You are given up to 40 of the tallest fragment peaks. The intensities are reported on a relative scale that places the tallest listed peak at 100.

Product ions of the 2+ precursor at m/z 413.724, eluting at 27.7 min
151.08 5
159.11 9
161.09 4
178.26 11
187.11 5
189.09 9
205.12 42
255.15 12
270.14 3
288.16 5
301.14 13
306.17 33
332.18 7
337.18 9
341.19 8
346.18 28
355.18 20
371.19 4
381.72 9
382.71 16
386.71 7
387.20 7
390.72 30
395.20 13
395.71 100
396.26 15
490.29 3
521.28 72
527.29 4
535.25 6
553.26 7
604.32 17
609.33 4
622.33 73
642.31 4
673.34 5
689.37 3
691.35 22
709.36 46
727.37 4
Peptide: AQHALTSV - 0.99
Modifications: none | Elemental formula: C35H59N11O12 | Matched intensity: 55% | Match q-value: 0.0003 | From protein: C-X-C chemokine receptor type 4 (CXCR4, P61073) | Location: 313-320 | Residues the ladder does not order: A1-H3, A4-L5
Assignments:
151.08 5 ?
159.11 9 ?
161.09 4 int TS-CO
178.26 11 ?
187.11 5 y2-H2O
189.09 9 int TS
205.12 42 y2
255.15 12 ?
270.14 3 ?
288.16 5 y3-H2O
301.14 13 ?
306.17 33 y3
332.18 7 ?
337.18 9 ?
341.19 8 ?
346.18 28 b7-H2O++
355.18 20 b7++
371.19 4 ?
381.72 9 ?
382.71 16 ?
386.71 7 ?
387.20 7 ?
390.72 30 ?
395.20 13 ?
395.71 100 ?
396.26 15 ?
490.29 3 y5
521.28 72 b5
527.29 4 ?
535.25 6 ?
553.26 7 ?
604.32 17 b6-H2O
609.33 4 y6-H2O
622.33 73 b6
642.31 4 ?
673.34 5 ?
689.37 3 ?
691.35 22 b7-H2O
709.36 46 b7
727.37 4 ?

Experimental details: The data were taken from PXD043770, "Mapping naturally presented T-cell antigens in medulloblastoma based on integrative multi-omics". The biological source of the sample is Homo sapiens. Conditions of this sample: material: brain tumor tissue; clinical group: medulloblastoma; extract: HLA class I immunoprecipitation (W6/32). No protease was added before measurement. Which instrument and fragmentation? Orbitrap Fusion Lumos and CID.